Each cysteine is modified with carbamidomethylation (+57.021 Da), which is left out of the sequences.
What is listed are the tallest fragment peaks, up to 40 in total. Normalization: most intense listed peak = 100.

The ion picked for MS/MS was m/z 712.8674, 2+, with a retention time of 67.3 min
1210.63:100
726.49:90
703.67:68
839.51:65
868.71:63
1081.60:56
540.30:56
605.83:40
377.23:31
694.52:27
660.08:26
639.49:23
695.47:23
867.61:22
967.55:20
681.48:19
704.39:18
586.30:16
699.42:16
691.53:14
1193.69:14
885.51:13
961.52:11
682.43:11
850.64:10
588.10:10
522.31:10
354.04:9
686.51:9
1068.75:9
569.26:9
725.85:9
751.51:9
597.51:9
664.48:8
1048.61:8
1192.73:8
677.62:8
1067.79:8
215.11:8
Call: TIENQLSVYTEK
Chance of being right: 99%
Modifications: none; Formula: C62H101N15O23; Intensity explained: 68%; Precursor neutral mass: 1423.720 Da
Identified fragments:
215.11 → b2
377.23 → y3
522.31 → y4-H2O
540.30 → y4
569.26 → b5-NH3
586.30 → b5
605.83 → y10++
639.49 → y5
681.48 → b6-H2O
682.43 → b6-H2O isotope
699.42 → b6
703.67 → parent-H2O++
726.49 → y6
839.51 → y7
885.51 → b8
967.55 → y8
1048.61 → b9
1081.60 → y9
1193.69 → y10-NH3
1210.63 → y10

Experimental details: Source species: Bacillus subtilis subsp. subtilis str. 168. The sample: strain: 168 trp+; material: cells; extract: trypsin digest; method: LTQ Orbitrap Elite, CID. enzyme=trypsin. The fragmentation method was CID. MS2 resolution: low (0.5 m/z tolerance).